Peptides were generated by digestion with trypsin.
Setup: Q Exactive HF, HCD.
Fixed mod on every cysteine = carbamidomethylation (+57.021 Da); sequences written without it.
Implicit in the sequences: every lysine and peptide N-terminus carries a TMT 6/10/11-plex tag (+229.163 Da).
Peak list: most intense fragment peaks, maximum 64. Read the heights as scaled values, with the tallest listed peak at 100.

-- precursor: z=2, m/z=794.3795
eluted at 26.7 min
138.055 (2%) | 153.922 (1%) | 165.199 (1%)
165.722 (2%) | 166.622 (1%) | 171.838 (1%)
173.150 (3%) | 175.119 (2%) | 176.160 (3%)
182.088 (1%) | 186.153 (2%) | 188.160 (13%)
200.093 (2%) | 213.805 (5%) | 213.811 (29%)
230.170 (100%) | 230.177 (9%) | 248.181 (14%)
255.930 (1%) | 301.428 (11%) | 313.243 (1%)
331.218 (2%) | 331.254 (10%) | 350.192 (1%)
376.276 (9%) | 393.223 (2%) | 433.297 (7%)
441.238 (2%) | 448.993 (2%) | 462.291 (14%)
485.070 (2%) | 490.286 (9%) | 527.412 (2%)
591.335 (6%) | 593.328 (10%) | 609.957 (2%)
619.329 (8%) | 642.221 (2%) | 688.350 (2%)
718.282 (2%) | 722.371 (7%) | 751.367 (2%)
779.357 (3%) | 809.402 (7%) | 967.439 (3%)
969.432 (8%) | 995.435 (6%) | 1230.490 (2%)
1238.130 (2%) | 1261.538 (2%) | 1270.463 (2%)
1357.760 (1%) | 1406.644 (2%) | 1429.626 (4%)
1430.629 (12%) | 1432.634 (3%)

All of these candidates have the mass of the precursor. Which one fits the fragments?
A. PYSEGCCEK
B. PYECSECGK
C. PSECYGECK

B, peptide PYECSECGK.

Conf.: fairly confident
Alternatives: PYECDTCGK - doubtful
Fragment ions (top candidate): {"230.170": "whole tag", "376.276": "y1", "433.297": "y2", "462.291": "a2", "490.286": "b2", "591.335": "a3", "593.328": "y3", "619.329": "b3", "722.371": "y4", "751.367": "a4", "779.357": "b4", "809.402": "y5", "967.439": "a6", "969.432": "y6", "995.435": "b6", "1261.538": "y8"}